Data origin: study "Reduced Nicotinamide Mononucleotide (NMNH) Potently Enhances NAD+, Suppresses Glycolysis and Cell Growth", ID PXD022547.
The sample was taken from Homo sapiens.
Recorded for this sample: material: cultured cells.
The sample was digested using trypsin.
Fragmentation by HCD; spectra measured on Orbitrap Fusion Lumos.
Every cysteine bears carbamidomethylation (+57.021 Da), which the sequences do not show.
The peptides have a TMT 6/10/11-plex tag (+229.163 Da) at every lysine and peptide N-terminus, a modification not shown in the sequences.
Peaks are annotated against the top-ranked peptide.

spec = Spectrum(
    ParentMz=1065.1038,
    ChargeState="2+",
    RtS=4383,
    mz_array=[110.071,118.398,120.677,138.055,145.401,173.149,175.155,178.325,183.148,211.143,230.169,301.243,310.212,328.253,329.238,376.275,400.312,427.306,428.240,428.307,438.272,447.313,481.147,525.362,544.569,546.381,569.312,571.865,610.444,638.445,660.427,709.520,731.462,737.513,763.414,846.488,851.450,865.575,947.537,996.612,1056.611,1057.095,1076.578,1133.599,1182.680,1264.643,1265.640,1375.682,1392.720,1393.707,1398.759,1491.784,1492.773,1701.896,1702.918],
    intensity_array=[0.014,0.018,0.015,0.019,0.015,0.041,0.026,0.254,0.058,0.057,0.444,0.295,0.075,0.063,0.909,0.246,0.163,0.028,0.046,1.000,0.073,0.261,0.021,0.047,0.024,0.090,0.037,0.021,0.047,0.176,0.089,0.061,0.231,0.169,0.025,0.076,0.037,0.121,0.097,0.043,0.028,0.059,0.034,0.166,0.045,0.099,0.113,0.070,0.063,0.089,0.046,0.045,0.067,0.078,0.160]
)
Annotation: 183.148 = internal-PL-CO, 211.143 = internal-PL, 230.169 = intact tag, 301.243 = a1, 310.212 = internal-VPL, 329.238 = b1, 376.275 = y1, 400.312 = a2, 428.307 = b2, 438.272 = internal-PLVQ, 447.313 = y2, 525.362 = b3, 546.381 = y3, 569.312 = internal-PLVQM, 638.445 = b4, 660.427 = y4, 709.520 = a5, 731.462 = y5, 737.513 = b5, 846.488 = y6, 851.450 = y14++, 865.575 = b6, 947.537 = y7, 996.612 = b7, 1076.578 = y8, 1133.599 = y9, 1182.680 = b9, 1264.643 = y10, 1265.640 = y10 iso1, 1375.682 = y11-NH3, 1398.759 = b11, 1701.896 = y14
Matches:
1. VVPLVQMGETDANVAK, firm
Modified residues: only the fixed ones
Calculated monoisotopic mass: 2128.1968 Da
Mass error: -1.7 ppm
Intensity explained: 82%
Protein match: Corrinoid adenosyltransferase MMAB (MMAB, Q96EY8)
Organism: Homo sapiens
Precursor neutral mass: 2128.193 Da